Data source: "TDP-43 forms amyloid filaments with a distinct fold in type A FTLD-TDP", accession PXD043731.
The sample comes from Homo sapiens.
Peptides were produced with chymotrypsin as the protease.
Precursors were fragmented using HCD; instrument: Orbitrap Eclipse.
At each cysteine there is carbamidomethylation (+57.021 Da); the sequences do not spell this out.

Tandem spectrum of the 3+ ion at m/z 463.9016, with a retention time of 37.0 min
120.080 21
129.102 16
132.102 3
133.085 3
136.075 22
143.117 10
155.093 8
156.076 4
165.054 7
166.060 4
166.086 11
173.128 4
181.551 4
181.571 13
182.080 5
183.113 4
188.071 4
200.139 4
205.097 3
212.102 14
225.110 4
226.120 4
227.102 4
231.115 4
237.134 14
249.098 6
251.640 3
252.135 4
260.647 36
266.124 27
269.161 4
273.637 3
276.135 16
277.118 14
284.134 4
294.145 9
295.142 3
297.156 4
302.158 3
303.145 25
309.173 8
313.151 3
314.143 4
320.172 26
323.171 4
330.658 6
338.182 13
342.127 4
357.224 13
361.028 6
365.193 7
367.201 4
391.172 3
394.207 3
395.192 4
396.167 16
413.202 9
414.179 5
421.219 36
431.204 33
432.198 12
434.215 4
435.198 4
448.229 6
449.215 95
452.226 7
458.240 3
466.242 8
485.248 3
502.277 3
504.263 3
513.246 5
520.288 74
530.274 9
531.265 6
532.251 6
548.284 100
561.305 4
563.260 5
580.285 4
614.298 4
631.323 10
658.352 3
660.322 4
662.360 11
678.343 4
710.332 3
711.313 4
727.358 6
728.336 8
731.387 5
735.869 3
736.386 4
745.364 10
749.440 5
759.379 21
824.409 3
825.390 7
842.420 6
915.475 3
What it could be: {"YREVPNTVHQF": "99%"}
Formula: C63H92N18O18
Bond coverage: 9 of 10
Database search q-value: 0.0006
Source protein: NADH dehydrogenase [ubiquinone] 1 alpha subcomplex subunit 6 (NDUFA6, P56556)
Residues: 40-50
Species: Homo sapiens
Measured neutral mass: 1388.683 Da
Order taken from the database: Y1-R2
Matched peaks:
ion	m/z
y_1	166.086
y_2	294.145
y_3	431.204
y_4	530.274
y_5	631.323
y_6	745.364
y_7	842.420
b_2	320.172
b_3	449.215
b_3++	225.110
b_4	548.284
b_5++	323.171
b_6	759.379
y_2-H2O	276.135
y_2-NH3	277.118
y_3-NH3	414.179
y_4-NH3	513.246
y_5-NH3	614.298
y_6-H2O	727.358
y_6-NH3	728.336
y_7-H2O	824.409
y_7-NH3	825.390
y_7-NH3++	413.202
b_2-NH3	303.145
a_3	421.219
a_4	520.288
a_6	731.387
int(PN)	212.102
int(VH)	237.134
int(HQ)	266.124
int(PNT-H2O)	295.142
int(PNT)	313.151
int(TVH)	338.182
int(VHQ)	365.193
int(NTVH)	452.226
int(TVHQ)	466.242
imm. F	120.080
imm. Y	136.075